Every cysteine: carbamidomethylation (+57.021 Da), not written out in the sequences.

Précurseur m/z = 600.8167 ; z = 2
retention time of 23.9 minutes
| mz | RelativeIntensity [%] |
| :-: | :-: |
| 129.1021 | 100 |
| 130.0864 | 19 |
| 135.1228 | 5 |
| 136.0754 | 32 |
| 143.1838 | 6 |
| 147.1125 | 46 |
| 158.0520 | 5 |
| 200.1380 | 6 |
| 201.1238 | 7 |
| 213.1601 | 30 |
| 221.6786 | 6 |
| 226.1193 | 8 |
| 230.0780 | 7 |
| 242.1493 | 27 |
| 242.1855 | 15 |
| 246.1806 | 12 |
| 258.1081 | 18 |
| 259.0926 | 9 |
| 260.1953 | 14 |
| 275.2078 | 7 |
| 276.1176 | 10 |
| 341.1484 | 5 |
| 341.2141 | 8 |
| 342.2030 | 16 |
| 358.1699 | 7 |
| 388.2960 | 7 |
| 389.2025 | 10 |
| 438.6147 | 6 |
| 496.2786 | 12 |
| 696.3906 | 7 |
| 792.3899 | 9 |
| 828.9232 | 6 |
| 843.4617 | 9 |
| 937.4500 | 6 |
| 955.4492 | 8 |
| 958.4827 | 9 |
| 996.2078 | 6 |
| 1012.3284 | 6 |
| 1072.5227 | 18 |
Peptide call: KNDFTVSYVK, probability 99%
Modified residues: none
Chemical formula: C55H85N13O17
Theoretical neutral mass: 1199.6186 Da
Observed mass: 1199.619 Da
Residues whose order the peaks leave open: T5-V6
Marked peaks: y1-H2O+ (129.1021); y1+ (147.1125); Y immonium (136.0754); y1-NH3+ (130.0864); y9+ (1072.5227); y2+ (246.1806); y4+ (496.2786); y8+ (958.4827); b7+ (792.3899); y7+ (843.4617); b8+ (955.4492); b2-NH3+ (226.1193); y6+ (696.3906); b3+ (358.1699); b8-H2O+ (937.4500); b3-NH3+ (341.1484)

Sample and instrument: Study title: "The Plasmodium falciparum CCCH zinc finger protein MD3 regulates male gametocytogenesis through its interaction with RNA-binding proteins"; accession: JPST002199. Enzymatic digestion was performed using trypsin. Peptide fragmentation: HCD.